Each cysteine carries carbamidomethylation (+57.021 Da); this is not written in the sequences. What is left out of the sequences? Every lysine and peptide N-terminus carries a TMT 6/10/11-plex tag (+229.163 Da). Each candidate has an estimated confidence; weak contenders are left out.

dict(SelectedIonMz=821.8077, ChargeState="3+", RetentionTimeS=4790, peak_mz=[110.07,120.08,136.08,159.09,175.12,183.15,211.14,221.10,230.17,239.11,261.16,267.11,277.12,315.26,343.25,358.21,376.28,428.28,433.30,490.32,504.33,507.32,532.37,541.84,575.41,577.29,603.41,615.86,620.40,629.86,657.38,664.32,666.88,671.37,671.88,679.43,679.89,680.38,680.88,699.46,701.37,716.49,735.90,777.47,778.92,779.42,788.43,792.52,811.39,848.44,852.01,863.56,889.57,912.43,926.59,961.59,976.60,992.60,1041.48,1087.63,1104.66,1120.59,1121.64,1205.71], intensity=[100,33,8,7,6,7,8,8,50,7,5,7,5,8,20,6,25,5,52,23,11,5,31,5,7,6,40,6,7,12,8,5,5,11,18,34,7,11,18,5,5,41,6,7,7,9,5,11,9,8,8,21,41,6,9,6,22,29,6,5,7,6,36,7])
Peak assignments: immonium H = 110.07, immonium F = 120.08, internal PI-CO = 183.15, internal PI = 211.14, internal HT-H2O = 221.10, intact tag = 230.17, internal HT = 239.11, internal FI = 261.16, internal EH = 267.11, internal FE = 277.12, a1 = 315.26, b1 = 343.25, internal PIF = 358.21, y1 = 376.28, y2 = 433.30, b2 = 490.32, y3 = 532.37, a3 = 575.41, b3 = 603.41, b8²⁺ = 629.86, b9-H2O²⁺ = 671.37, y4 = 679.43, b9²⁺ = 680.38, b9²⁺ iso1 = 680.88, b4 = 716.49, b11-H2O²⁺ = 778.92, b11-H2O²⁺ iso1 = 779.42, y5 = 792.52, b5 = 863.56, y6 = 889.57, y7 = 976.60, b6 = 992.60, y8-NH3 = 1087.63, y8 = 1104.66, b7 = 1121.64, y9 = 1205.71
Call: LFIIFEEHTQSPIFVGK
Match confidence: tentative
Could also be: LFIIFEEHTQSPLFVGK - tentative
The sequence fits with Ile and with Leu.
Precursor neutral mass: 2462.401 Da

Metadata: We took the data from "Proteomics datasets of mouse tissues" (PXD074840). Source organism: Mus musculus. The protease here was trypsin. Fragmentation: HCD; instrument: Orbitrap Exploris 240.